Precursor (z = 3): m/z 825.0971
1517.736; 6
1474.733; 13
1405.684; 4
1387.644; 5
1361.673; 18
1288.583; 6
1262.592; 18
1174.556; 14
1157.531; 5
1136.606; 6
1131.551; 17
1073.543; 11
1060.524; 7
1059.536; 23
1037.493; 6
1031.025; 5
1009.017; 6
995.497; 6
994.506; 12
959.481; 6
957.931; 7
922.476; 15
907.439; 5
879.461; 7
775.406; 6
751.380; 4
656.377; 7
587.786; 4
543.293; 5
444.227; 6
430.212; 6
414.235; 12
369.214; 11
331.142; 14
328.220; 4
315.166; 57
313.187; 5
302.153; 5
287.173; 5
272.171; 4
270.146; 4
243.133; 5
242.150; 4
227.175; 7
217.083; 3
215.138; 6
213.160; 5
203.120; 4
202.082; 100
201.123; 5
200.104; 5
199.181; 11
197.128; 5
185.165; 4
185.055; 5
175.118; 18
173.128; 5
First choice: SNLVVMAQIIVMHDFGGISK[+43.0058]DR
Reliability: outside chance, 35%
Observed mass: 2472.269 Da
Interpreted peaks: int IS-CO at 173.128, y1+ at 175.118, b2-NH3+ at 185.055, int LV-CO at 185.165, int II-CO at 199.181, int AQ at 200.104, int IS at 201.123, b2+ at 202.082, int LV at 213.160, int II at 227.175, int QI at 242.150, a3+ at 287.173, int VMA at 302.153, int AQI at 313.187, b3+ at 315.166, int MAQ at 331.142, b4+ at 414.235, int VMAQ at 430.212, y3-NH3+ at 444.227, y10++ at 587.786, y7+ at 775.406, y8+ at 922.476, y9+ at 1037.493, y20++ at 1136.606, y10-NH3+ at 1157.531, y10+ at 1174.556, y11-NH3+ at 1288.583, y12-NH3+ at 1387.644, y13+ at 1517.736

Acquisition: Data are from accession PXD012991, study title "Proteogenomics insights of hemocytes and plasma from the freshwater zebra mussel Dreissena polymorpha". The sample comes from Dreissena polymorpha. Proteins were subjected to digestion with trypsin. Instrument | Q Exactive.